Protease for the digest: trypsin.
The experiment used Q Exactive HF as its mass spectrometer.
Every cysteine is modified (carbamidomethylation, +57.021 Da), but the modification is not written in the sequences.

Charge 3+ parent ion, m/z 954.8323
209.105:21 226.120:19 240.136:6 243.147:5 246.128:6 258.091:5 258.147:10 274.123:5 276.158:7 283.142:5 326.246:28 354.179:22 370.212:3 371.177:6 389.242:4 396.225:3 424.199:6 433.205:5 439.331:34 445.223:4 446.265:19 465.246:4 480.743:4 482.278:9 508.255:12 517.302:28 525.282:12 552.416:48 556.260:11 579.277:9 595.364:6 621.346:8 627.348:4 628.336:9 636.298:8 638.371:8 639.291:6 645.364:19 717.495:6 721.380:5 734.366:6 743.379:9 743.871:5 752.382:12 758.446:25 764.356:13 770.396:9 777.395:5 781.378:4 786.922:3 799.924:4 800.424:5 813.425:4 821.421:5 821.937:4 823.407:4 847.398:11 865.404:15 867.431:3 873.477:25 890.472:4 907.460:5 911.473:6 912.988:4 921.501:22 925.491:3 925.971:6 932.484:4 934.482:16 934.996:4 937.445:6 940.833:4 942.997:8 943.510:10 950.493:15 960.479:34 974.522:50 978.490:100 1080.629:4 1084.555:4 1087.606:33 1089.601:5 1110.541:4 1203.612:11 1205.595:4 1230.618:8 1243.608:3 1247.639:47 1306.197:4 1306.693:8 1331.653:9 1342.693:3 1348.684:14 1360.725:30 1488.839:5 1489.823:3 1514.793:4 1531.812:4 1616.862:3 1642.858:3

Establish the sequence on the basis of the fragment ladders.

Precursor at m/z 954.8323 and 3+, hence neutral mass 2861.475 Da.

From a start of water plus a proton (19.018), the y ions read from the C-terminal end:
y2 276.158: +257.140 = possibly E + K, or R + T
y3 389.242: +113.084 = L/I
y4 446.265: +57.023 = G
y5 517.302: +71.037 = A
y6 645.364: +128.062 = Q
y7 758.446: +113.082 = L/I
y8 873.477: +115.031 = D
y9 974.522: +101.045 = T
y10 1087.606: +113.084 = L/I
y11 1247.639: +160.033 = C(+57.02)
y12 1360.725: +113.086 = L/I
The last y ion falls 1501.76 short of MH+, which corresponds to an unresolved gap

b-ion series, N-terminus onward, starting at 1.007 (a proton):
b2 209.105: +208.098 = possibly A + H
b ion 579.277: +370.172 = an unresolved gap
b ion 636.298: +57.021 = G
b ion 764.356: +128.058 = Q
b ion 865.404: +101.048 = T
b ion 978.490: +113.086 = L/I
b ion 1203.612: +225.122 = possibly P + Q
b ion 1331.653: +128.041 = Q

Given the precursor mass, the b ion at 1331.653 and the y ion at 1360.725 break bonds that are 171.11 apart: K(+43.01)

Together the steps give [208.098 Da][370.172 Da]GQTL[225.122 Da]QK(+43.01)LCLTDLQAGL[257.140 Da], with each open stretch written as its mass. Leu and Ile weigh the same, so both are written L.

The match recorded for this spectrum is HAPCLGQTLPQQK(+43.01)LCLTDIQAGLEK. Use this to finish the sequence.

- HA: calculated 208.096, observed 208.098
- PC(+57.02)L: calculated 370.167, observed 370.172
- PQ: calculated 225.111, observed 225.122
- EK: calculated 257.138, observed 257.140
The peptide's calculated mass is 2861.453 Da.

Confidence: 90%
Ions assigned:
m/z 209.11: b2
m/z 226.12: internal PQ
m/z 246.13: internal CL-CO
m/z 258.09: internal PC
m/z 258.15: y2-H2O
m/z 274.12: internal CL
m/z 276.16: y2
m/z 354.18: internal PQQ
m/z 370.21: internal IQAG
m/z 371.18: internal PCL
m/z 389.24: y3
m/z 424.20: b8-H2O^2+
m/z 433.21: b8^2+
m/z 445.22: internal K(+43.01)LC
m/z 446.27: y4
m/z 480.74: b9-H2O^2+
m/z 517.30: y5
m/z 525.28: internal PQQK(+43.01)
m/z 556.26: internal PCLGQ
m/z 579.28: b5
m/z 627.35: y6-H2O
m/z 628.34: y6-NH3
m/z 636.30: b6
m/z 638.37: internal PQQK(+43.01)L
m/z 645.36: y6
m/z 743.38: b13-NH3^2+
m/z 758.45: y7
m/z 764.36: b7
m/z 821.94: y14-NH3^2+
m/z 847.40: b8-H2O
m/z 865.40: b8
m/z 873.48: y8
m/z 934.48: y16-NH3^2+
m/z 943.00: y16^2+
m/z 950.49: a9
m/z 960.48: b9-H2O
m/z 974.52: y9
m/z 978.49: b9
m/z 1087.61: y10
m/z 1203.61: b11
m/z 1230.62: y11-NH3
m/z 1247.64: y11
m/z 1331.65: b12
m/z 1360.73: y12
m/z 1514.79: y13-NH3
m/z 1642.86: y14-NH3